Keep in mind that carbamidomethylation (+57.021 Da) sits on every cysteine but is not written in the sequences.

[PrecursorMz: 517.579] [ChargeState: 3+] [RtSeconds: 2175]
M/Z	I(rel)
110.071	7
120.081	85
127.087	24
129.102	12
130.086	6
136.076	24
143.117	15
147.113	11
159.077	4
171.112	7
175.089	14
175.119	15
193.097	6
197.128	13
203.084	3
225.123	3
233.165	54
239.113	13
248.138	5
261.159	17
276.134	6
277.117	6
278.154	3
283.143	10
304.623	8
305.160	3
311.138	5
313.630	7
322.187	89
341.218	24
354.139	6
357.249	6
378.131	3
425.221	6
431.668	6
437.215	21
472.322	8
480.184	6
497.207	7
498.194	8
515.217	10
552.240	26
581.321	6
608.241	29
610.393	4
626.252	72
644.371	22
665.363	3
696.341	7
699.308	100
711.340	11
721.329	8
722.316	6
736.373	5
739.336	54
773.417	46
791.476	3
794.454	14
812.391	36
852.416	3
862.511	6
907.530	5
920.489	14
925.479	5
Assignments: 110.071 H immonium, 120.081 F immonium, 175.119 y1, 233.165 int. IF-CO, 239.113 b2, 261.159 int. IF, 304.623 b6-H2O++, 305.160 y2-NH3, 313.630 b6++, 322.187 y2, 354.139 b3, 378.131 int. FDD, 437.215 y3, 480.184 b5-H2O, 498.194 b5, 552.240 y4, 608.241 b6-H2O, 626.252 b6, 699.308 y5, 711.340 a7, 721.329 b7-H2O, 722.316 b7-NH3, 739.336 b7, 812.391 y6, 852.416 b8, 925.479 y7
Candidates, best first:
- THDGSQIIFDDFR	99%
PTMs: none
Formula: C68H99N19O23
Monoisotopic mass: 1549.7161 Da
Backbone bonds with an ion: 10 of 12
Order not shown by the fragments: T1-H2, G4-S5

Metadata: Sample details: material: salivary glands (mature females); extract: soluble protein, trypsin digest. Protease: trypsin. Spectrometer: Q Exactive Plus.